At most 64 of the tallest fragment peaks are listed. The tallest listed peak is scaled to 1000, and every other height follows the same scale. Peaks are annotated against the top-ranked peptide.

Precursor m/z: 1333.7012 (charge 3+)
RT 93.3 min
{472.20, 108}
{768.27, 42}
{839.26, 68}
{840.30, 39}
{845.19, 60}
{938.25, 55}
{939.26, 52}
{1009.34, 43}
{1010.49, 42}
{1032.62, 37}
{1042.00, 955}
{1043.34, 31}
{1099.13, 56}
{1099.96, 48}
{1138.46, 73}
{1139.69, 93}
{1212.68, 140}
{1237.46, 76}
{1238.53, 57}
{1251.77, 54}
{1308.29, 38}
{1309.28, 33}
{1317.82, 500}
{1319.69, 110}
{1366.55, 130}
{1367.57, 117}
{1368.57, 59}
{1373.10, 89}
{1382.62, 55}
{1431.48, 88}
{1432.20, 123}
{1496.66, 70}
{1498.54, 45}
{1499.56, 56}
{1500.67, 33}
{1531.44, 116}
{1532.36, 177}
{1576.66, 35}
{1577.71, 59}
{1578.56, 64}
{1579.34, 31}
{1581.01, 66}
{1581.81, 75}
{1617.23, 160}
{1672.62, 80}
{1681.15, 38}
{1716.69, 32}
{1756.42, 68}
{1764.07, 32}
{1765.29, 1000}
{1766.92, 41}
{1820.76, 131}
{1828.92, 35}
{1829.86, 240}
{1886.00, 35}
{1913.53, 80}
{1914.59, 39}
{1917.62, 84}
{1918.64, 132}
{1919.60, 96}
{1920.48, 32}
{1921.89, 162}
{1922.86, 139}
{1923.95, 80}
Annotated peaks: 845.19 y(7) | 1498.54 y(13) | 1918.64 y(16) +YTR | 1042.00 y(17)++ +Y | 1099.13 y(18)++ +D | 1431.48 y(24)++ | 1531.44 y(26)++ +AE | 1764.07 y(31)++ | 1828.92 y(32)++ +E | 472.20 b(2) +[TMT6plex]-IE | 768.27 b(5) +PAQ | 839.26 b(6) +A | 938.25 b(7) +V | 1009.34 b(8) +A | 1138.46 b(9) +E | 1237.46 b(10) +V | 1366.55 b(11) +E | 1576.66 b(13) +PL | 1917.62 b(16) +PED | 1577.71 b(26)++ | 1373.10 y(23)-NH3++ or y(23)-H2O++ | 840.30 b(6) isotope | 1238.53 b(10) isotope | 1367.57 b(11) isotope | 1919.60 y(16) isotope
Peptide call: [TMT6plex]-IEPAQAVAEVEPLPEDYYTRPVNLTEVTTLQQR
Est. probability: 0.99
Mods: a TMT 6/10/11-plex tag on the N-terminus; Elemental formula: C175[13C]4H285N44[15N]O58; Calculated monoisotopic mass: 3998.0840 Da; Error: -0.5 ppm; Explained intensity: 38%; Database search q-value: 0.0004; Order taken from the database: P3-Q5, P12-L13, P14-E15, Y18-R20, P21-E26, V27-R33

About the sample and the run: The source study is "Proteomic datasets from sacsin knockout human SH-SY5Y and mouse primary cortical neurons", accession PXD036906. The biological source of the sample is Mus musculus. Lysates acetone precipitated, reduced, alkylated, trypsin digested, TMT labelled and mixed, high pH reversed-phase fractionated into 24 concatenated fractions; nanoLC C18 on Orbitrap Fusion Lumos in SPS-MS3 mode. The protein sample was treated with trypsin for digestion. Note that fragmentation was by CID. Fragment tolerance: 0.5 m/z.